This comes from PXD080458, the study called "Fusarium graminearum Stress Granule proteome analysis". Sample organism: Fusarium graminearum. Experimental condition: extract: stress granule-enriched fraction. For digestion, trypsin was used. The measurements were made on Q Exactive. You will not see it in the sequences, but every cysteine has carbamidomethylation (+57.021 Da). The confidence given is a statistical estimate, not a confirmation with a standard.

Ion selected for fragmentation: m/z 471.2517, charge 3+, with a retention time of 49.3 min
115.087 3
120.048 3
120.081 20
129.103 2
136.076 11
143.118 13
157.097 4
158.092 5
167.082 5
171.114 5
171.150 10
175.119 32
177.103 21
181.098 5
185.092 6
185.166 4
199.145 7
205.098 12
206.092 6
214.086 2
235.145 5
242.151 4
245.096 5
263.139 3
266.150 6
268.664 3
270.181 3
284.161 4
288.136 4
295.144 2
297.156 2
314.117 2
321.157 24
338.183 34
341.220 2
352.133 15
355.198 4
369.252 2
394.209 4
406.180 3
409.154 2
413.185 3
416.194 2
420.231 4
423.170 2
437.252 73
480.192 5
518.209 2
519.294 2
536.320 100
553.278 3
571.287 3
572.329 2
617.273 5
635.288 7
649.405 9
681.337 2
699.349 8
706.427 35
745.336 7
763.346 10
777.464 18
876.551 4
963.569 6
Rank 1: GFM[Oxidation]PSVAGIVVYR
ID confidence: confident
Formula: C65H102N16O17S | Theoretical neutral mass: 1410.7330 Da | Error: +0.2 ppm | Intensity explained: 89% | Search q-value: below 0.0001 | Precursor neutral mass: 1410.733 Da
Fragment annotation:
- y1, 175.12
- y2, 338.18
- y3, 437.25
- y4, 536.32
- y4++, 268.66
- y5, 649.41
- y6, 706.43
- y7, 777.46
- y9, 963.57
- b2, 205.10
- b3, 352.13
- b6, 635.29
- b8, 763.35
- y1-NH3, 158.09
- y2-NH3, 321.16
- y4-NH3, 519.29
- b3-CH4SO, 288.14
- b5-H2O, 518.21
- b6-CH4SO, 571.29
- b6-H2O, 617.27
- b8-CH4SO, 699.35
- b8-H2O, 745.34
- a2, 177.10
- VA-CO internal, 143.12
- PS-CO internal, 157.10
- PS-H2O internal, 167.08
- VA internal, 171.11
- VV-CO internal, 171.15
- PS internal, 185.09
- VV internal, 199.15
- VY-CO internal, 235.15
- AGI internal, 242.15
- M[Oxidation]P internal, 245.10
- VY internal, 263.14
- PSV-H2O internal, 266.15
- GIV internal, 270.18
- PSV internal, 284.16
- VAGI internal, 341.22
- PSVA internal, 355.20
- GIVV internal, 369.25
- immonium F, 120.08
- immonium Y, 136.08